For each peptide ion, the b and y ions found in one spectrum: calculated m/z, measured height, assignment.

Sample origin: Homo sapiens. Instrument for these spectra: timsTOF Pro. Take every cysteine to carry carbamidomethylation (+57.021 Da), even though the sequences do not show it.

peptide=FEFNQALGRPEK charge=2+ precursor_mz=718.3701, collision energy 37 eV
424.187 47 b3+
529.309 33 y4+
586.331 100 y5+
699.415 48 y6+
737.325 52 b6+
770.452 45 y7+
850.409 45 b7+
1012.553 35 y9+
1063.532 24 b9+

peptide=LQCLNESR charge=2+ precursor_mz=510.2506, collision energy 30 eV
391.194 41 y3+
402.181 42 b3+
505.237 100 y4+
618.321 54 y5+
778.351 49 y6+
906.410 27 y7+

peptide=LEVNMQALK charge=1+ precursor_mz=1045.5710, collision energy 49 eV
456.245 90 b4+
459.293 55 y4+
590.333 95 y5+
704.376 100 y6+
786.381 33 b7+
803.444 74 y7+
899.466 67 b8+

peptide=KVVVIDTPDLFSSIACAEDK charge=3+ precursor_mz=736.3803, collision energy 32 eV
262.140 81 y2+
426.307 61 b4+
484.277 53 b9++
564.255 36 y10++
622.250 43 y5+
693.287 70 y6+
755.466 42 b7+
806.371 36 y7+
893.403 58 y8+
967.546 27 b9+
980.435 33 y9+
1031.014 35 b19++
1080.630 100 b10+
1127.504 12 y10+
1227.698 47 b11+